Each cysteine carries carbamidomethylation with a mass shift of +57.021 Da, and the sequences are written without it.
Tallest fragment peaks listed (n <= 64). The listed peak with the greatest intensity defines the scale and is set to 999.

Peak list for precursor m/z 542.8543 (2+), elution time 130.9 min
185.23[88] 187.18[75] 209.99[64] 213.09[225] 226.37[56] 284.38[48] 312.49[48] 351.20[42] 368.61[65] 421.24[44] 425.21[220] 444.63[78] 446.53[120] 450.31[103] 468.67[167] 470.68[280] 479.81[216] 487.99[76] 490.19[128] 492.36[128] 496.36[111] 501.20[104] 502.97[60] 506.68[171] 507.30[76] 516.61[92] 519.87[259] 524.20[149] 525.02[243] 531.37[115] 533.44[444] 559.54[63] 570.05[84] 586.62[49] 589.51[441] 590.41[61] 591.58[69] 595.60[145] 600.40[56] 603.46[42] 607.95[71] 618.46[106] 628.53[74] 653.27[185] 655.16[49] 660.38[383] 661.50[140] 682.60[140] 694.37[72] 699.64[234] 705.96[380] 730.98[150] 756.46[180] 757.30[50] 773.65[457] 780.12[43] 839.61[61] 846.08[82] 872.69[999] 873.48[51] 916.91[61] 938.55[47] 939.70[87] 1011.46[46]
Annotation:
- 872.69: y8
- 773.65: y7
- 533.44: precursor-H2O++
- 589.51: y5
- 660.38: y6
- 213.09: b2
- 425.21: b4
- 756.46: y7-NH3
- 661.50: y6 M+1
- 496.36: b5
- 185.23: a2
- 590.41: y5 M+1
- 757.30: y7-NH3 M+1
- 284.38: a3
- 938.55: b9
Top hit: LVVLAETVLK
Probability correct: 98%
Modified residues: none | Elemental formula: C51H93N11O14 | Monoisotopic mass: 1083.6903 Da | Error: +3.4 ppm | Share of listed intensity explained: 42% | Measured neutral mass: 1083.694 Da | Order taken from the database: L1-V2, E6-L9

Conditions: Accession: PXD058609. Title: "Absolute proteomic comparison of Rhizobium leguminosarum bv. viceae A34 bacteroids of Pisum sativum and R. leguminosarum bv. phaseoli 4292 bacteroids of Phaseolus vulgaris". Sample conditions: material: root nodule bacteroids. Enzyme: trypsin. Peptides were fragmented with CID and the spectra were recorded on LTQ Orbitrap. Fragment m/z values are accurate only to about 0.5.